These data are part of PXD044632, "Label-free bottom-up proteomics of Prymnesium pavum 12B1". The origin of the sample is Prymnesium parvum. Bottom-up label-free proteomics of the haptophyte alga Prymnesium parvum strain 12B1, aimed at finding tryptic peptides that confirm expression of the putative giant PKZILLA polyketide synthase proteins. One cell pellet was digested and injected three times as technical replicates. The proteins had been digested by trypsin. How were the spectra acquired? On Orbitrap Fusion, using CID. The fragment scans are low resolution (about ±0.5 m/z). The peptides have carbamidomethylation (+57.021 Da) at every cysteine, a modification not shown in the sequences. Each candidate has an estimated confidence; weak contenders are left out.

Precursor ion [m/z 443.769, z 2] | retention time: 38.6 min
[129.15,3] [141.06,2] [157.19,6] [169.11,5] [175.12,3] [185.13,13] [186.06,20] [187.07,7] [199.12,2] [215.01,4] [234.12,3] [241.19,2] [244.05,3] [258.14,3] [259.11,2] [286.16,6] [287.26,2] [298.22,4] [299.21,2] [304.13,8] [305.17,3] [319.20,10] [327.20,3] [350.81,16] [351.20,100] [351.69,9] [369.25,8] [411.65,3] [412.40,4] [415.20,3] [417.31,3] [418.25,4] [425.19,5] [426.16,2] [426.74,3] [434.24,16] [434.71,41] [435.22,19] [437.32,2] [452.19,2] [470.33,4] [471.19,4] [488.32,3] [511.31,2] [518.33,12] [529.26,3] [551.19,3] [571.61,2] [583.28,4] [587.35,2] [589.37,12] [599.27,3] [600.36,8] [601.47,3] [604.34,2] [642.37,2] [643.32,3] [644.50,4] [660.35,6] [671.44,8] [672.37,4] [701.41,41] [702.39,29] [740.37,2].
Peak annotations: y1-H2O = 129.15 | a2 = 157.19 | b2 = 185.13 | y2 = 234.12 | b3 = 298.22 | y3 = 305.17 | b4-H2O = 351.20 | b4 = 369.25 | parent-H2O++ = 434.71 | b6 = 511.31 | y6 = 518.33 | y7 = 589.37 | y8 = 702.39 | b9 = 740.37
Suggested sequence: LALAAAAASK
Match probability: 0.99
Modifications: none
Formula: C39H71N11O12
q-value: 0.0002
Source protein: 3-hydroxyisobutyrate dehydrogenase (AB1Y20_018599, A0AB34JP71)
Position in protein: 266-275
Measured neutral mass: 885.523 Da
Stretches of unproven order: L1-A2